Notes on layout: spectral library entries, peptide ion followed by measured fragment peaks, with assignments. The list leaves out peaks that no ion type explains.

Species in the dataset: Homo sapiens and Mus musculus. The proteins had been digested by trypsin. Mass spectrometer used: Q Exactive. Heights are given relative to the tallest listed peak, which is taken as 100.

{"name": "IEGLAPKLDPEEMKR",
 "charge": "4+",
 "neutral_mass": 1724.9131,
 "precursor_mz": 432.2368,
 "x": [175.119, 215.139, 243.133, 282.145, 395.199, 414.888, 434.254, 563.297, 573.303, 621.828, 657.347, 692.335, 789.389, 904.413, 1017.500],
 "rel_int": [59, 42, 16, 17, 100, 20, 20, 47, 22, 55, 24, 25, 72, 19, 28],
 "label": ["y1", "a2", "b2", "b3-H2O", "y6++", "y10+++", "y3", "y4", "y9++", "y10++", "y11++", "y5", "y6", "y7", "y8"]}
How sure: 0.99

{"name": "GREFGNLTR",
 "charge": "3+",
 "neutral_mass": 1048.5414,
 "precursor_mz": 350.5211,
 "x": [74.060, 84.045, 86.097, 87.056, 102.055, 112.087, 120.081, 158.092, 172.071, 175.119, 195.129, 197.103, 214.130, 258.155, 259.139, 276.166, 315.177, 343.171, 371.239, 389.250, 462.245, 472.229, 486.266, 490.240, 503.293, 519.268, 525.277, 529.249, 543.288, 547.261, 560.313, 633.306, 644.279, 661.304],
 "rel_int": [3, 3, 52, 17, 6, 5, 100, 9, 6, 39, 6, 17, 19, 4, 9, 83, 20, 43, 5, 44, 10, 4, 26, 13, 15, 7, 4, 4, 40, 32, 6, 5, 4, 23],
 "label": ["immonium T", "immonium E-H2O", "immonium L/I", "immonium N", "immonium E", "immonium R-NH3", "immonium F", "y1-NH3", "GN internal", "y1", "y3++", "b2-NH3", "b2", "y2-H2O", "y2-NH3", "y2", "a3", "b3", "y3-H2O", "y3", "a4", "b4-H2O", "y4-NH3", "b4", "y4", "a5", "prec++", "b5-H2O", "y5-NH3", "b5", "y5", "a6", "b6-NH3", "b6"]}
How sure: 0.99